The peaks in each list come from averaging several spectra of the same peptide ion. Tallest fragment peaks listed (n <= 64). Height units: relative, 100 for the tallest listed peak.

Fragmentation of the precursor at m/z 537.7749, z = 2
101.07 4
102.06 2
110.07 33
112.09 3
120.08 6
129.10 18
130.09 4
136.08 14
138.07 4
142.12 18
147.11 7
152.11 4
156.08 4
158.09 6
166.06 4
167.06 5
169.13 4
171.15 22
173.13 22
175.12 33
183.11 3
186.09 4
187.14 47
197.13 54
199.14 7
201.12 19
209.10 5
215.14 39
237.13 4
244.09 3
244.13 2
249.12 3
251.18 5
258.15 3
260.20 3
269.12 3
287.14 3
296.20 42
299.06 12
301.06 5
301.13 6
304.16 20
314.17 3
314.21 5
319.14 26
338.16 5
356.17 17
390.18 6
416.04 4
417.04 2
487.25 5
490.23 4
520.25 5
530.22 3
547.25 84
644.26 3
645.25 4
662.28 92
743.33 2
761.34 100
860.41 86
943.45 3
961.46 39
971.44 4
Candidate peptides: {"ITVVDGGEER": "99%"}
Matched intensity: 74%; Bond coverage: 8 of 9; Residues the ladder does not order: G7-E8
Explained peaks: 175.12 [y1]; 304.16 [y2]; 490.23 [y4]; 547.25 [y5]; 662.28 [y6]; 761.34 [y7]; 860.41 [y8]; 961.46 [y9]; 215.14 [b2]; 314.21 [b3]; 158.09 [y1-NH3]; 287.14 [y2-NH3]; 530.22 [y5-NH3]; 644.26 [y6-H2O]; 645.25 [y6-NH3]; 743.33 [y7-H2O]; 943.45 [y9-H2O]; 197.13 [b2-H2O]; 296.20 [b3-H2O]; 187.14 [a2]; 171.15 [internal VV-CO]; 173.13 [internal TV-CO]; 183.11 [internal TV-H2O]; 199.14 [internal VV]; 201.12 [internal TV]; 244.09 [internal GGE]; 314.17 [internal VVD]; 102.06 [immonium E]; 112.09 [immonium R-NH3]

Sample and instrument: Organism: Escherichia coli. Fragmentation | HCD.